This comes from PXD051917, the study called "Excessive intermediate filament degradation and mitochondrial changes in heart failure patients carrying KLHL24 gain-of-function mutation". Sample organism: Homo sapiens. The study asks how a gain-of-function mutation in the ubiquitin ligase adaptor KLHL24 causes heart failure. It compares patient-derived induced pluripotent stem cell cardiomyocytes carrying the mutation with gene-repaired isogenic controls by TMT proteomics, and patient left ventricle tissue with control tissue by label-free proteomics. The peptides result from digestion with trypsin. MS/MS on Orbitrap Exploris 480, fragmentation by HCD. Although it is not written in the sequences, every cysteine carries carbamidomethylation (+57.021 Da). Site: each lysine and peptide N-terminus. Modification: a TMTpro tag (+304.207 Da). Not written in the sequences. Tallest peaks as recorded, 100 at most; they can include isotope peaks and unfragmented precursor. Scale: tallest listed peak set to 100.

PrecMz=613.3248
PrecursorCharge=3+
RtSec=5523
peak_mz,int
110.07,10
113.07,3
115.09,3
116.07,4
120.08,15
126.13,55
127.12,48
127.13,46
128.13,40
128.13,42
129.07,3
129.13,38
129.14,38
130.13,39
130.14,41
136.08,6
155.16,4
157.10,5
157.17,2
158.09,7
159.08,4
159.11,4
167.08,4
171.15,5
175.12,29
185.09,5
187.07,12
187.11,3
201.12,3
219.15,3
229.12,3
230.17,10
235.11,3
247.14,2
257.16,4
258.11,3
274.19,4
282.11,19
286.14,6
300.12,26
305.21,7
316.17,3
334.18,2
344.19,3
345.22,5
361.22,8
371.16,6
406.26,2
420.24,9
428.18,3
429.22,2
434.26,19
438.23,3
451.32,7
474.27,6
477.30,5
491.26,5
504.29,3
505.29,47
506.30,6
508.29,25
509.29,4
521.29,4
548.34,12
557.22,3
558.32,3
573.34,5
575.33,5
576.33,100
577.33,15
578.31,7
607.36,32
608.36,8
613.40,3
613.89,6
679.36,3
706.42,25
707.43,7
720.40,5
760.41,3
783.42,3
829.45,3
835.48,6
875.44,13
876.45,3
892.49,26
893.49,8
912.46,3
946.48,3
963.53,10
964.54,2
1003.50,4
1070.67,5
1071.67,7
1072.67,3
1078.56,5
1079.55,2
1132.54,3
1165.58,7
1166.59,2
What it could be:
  EAAPSDAGEVVFSVR (99%)
Calculated monoisotopic mass: 1836.9542 Da
Precursor error: -0.9 ppm
Bond coverage: 14 of 14
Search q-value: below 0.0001
Residues the ladder does not order: none
Peak labels: 120.08 = imm F, 126.13 = reporter, 127.12 = reporter, 127.13 = reporter, 128.13 = reporter, 128.13 = reporter, 129.07 = AG internal, 129.13 = reporter, 129.14 = reporter, 130.13 = reporter, 130.14 = reporter, 157.10 = PS-28 internal, 158.09 = y1-17, 159.08 = DA-28 internal, 159.11 = SV-28 internal, 167.08 = PS-18 internal, 175.12 = y1, 185.09 = PS internal, 187.07 = DA internal, 187.11 = SV internal, 201.12 = EV-28 internal, 219.15 = VF-28 internal, 229.12 = EV internal, 235.11 = FS internal, 247.14 = VF internal, 257.16 = y2-17, 258.11 = AGE internal, 274.19 = y2, 282.11 = PSD-18 internal, 286.14 = GEV internal, 300.12 = PSD internal, 305.21 = cleaved tag, 316.17 = VFS-18 internal, 334.18 = VFS internal, 344.19 = y3-17, 361.22 = y3, 371.16 = APSD internal, 406.26 = a1, 428.18 = PSDAG internal, 434.26 = b1, 477.30 = a2, 491.26 = y4-17, 505.29 = b2, 506.30 = b2 isotope, 508.29 = y4, 509.29 = y4 isotope, 548.34 = a3, 557.22 = PSDAGE internal, 558.32 = b3-18, 576.33 = b3, 577.33 = b3 isotope, 607.36 = y5, 608.36 = y5 isotope, 706.42 = y6, 707.43 = y6 isotope, 760.41 = b5, 875.44 = b6, 876.45 = b6 isotope, 892.49 = y8, 893.49 = y8 isotope, 946.48 = b7, 963.53 = y9, 1003.50 = b8, 1078.56 = y10, 1079.55 = y10 isotope, 1132.54 = b9, 1165.58 = y11, 1166.59 = y11 isotope